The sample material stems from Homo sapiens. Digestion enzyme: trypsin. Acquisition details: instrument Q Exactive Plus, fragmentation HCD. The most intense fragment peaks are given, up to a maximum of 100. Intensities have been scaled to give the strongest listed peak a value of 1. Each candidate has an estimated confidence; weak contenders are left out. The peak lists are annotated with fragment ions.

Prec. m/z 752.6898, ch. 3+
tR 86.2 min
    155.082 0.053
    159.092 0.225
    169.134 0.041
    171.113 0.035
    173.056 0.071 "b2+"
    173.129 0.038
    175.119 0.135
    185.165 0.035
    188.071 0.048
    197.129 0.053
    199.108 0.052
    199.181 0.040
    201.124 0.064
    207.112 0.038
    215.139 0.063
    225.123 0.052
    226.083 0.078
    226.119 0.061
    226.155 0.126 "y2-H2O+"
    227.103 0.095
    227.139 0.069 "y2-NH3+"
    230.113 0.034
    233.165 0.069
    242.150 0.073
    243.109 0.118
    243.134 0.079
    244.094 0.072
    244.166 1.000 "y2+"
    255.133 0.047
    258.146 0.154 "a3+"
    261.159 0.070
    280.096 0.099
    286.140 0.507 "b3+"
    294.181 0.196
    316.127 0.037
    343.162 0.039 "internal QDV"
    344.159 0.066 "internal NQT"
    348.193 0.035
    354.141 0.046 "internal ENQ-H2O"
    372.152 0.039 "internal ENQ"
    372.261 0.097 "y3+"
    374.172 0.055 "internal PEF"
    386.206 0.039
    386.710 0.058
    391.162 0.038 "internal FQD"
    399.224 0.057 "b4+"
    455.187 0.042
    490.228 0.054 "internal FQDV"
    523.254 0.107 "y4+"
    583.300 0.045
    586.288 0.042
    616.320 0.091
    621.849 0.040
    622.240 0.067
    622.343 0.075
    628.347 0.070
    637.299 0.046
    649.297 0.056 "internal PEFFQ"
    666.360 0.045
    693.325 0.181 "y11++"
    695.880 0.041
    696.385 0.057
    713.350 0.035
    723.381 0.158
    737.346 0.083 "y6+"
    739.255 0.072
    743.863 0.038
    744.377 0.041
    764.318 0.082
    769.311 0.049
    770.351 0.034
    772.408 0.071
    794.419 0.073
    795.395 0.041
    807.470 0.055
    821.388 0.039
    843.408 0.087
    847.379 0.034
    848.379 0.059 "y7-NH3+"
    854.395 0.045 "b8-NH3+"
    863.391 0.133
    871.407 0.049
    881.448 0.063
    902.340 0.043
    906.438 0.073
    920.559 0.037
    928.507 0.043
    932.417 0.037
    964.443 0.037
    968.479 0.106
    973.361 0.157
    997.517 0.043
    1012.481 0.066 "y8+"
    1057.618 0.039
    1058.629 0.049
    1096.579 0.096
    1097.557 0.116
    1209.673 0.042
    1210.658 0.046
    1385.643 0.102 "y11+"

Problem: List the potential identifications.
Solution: DGLLENQTPEFFQDVC[+47.9847]KPK
Certainty: probable, 90%
Other contenders: nothing close

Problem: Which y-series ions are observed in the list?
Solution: y2, y3, y4, y6, y8 and y11.

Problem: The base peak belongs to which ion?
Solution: That's y2+ at m/z 244.166, in other words the last 2 residues (PK), charge 1+.

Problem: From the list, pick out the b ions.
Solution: b2, b3 and b4.

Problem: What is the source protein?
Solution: Fatty acid synthase (FASN, P49327), residues 1977 to 1995.